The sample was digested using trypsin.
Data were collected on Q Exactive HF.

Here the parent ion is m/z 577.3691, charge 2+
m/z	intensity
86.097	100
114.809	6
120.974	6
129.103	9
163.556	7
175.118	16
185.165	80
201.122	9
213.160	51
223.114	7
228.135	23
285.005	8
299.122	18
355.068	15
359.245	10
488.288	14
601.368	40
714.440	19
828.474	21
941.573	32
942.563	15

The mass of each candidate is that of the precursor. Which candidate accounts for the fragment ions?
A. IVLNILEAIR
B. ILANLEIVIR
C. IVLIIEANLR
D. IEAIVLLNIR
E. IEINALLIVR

A, which is IVLNILEAIR.

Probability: 0.99
Marked peaks:
m/z 86.097: immonium L/I
m/z 185.165: a2
m/z 213.160: b2
m/z 601.368: y5
m/z 941.573: y8
m/z 228.135: int(LN)
m/z 714.440: y6
m/z 175.118: y1
m/z 488.288: y4
m/z 359.245: y3